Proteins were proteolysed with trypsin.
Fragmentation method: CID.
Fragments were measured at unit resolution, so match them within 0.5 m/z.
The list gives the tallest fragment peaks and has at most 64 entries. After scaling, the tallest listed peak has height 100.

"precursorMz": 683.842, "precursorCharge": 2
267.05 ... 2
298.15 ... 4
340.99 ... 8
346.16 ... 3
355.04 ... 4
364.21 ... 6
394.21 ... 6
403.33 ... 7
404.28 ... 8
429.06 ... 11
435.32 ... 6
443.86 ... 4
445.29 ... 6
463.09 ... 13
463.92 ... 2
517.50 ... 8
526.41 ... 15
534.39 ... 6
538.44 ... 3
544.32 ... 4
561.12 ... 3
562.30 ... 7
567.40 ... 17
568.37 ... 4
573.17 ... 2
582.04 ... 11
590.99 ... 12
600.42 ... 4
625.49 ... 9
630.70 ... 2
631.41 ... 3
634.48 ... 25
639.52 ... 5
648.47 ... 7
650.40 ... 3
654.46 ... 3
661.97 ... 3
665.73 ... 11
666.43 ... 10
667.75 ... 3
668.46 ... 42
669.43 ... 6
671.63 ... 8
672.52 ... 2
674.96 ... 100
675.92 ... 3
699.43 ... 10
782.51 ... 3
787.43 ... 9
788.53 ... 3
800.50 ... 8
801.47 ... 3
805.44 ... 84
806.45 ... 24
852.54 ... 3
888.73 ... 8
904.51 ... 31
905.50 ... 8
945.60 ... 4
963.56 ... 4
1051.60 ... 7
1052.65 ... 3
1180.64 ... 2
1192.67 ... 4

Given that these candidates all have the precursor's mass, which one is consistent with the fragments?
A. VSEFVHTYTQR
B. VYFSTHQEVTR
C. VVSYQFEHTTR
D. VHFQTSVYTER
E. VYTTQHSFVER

VSEFVHTYTQR (A).

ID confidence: 99%
What each peak is: 298.15 -> b_3-H2O; 403.33 -> y_6++; 404.28 -> y_3; 435.32 -> a_4; 445.29 -> b_4-H2O; 463.09 -> b_4; 463.92 -> b_4 M+1; 517.50 -> y_8-H2O++; 526.41 -> y_8++; 534.39 -> a_5; 544.32 -> b_5-H2O; 562.30 -> b_5; 567.40 -> y_4; 568.37 -> y_4 M+1; 582.04 -> y_9-H2O++; 590.99 -> y_9++; 625.49 -> y_10-H2O++; 634.48 -> y_10++; 650.40 -> y_5-H2O; 668.46 -> y_5; 669.43 -> y_5 M+1; 674.96 -> prec-H2O++; 699.43 -> b_6; 782.51 -> b_7-H2O; 787.43 -> y_6-H2O; 788.53 -> y_6-H2O M+1; 800.50 -> b_7; 801.47 -> b_7 M+1; 805.44 -> y_6; 806.45 -> y_6 M+1; 904.51 -> y_7; 905.50 -> y_7 M+1; 945.60 -> b_8-H2O; 963.56 -> b_8; 1051.60 -> y_8; 1052.65 -> y_8 M+1; 1180.64 -> y_9; 1192.67 -> b_10